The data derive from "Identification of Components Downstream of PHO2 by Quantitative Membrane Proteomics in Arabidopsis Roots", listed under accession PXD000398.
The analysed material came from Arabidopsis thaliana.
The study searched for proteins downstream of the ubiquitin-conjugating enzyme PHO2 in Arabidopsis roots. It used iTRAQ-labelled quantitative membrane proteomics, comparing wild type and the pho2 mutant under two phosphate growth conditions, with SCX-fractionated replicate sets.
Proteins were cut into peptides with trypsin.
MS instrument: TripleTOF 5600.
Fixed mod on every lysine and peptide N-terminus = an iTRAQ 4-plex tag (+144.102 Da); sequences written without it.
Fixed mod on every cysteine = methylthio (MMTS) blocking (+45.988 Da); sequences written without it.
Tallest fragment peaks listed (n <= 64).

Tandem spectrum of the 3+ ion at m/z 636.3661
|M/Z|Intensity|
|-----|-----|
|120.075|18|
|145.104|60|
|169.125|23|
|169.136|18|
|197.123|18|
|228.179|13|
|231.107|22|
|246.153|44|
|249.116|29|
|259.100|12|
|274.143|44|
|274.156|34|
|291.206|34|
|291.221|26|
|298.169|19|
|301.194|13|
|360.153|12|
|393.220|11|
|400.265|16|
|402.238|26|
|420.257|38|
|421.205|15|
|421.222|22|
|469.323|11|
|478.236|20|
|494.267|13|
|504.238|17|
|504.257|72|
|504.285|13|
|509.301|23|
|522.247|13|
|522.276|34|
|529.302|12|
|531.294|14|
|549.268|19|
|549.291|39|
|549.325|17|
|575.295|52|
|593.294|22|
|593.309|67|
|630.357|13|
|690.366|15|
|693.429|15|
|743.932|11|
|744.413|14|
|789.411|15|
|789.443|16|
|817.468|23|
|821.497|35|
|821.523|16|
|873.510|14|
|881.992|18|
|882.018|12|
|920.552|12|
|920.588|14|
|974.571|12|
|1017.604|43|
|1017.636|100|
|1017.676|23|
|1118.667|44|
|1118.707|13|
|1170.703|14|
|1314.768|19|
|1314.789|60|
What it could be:
1) EFTAPVTPVKEEK [99%]
Monoisotopic mass: 1906.0777 Da
Precursor mass error: -0.6 ppm
Neutral mass: 1906.076 Da
Residues whose order the peaks leave open: E12-K13
Explained peaks: 246.153 a1, 274.156 b1, 393.220 a2, 420.257 y2, 421.222 b2, 469.323 internal PVK, 494.267 a3, 504.257 b3-H2O, 522.276 b3, 531.294 y3-H2O, 549.291 y3, 575.295 b4-H2O, 593.309 b4, 630.357 prec-H2O^3, 690.366 b5, 693.429 y10^2, 743.932 y11^2, 744.413 b11^2, 789.411 b6, 817.468 y12^2, 821.497 y4, 920.552 y5, 1017.604 y6, 1118.667 y7, 1314.789 y9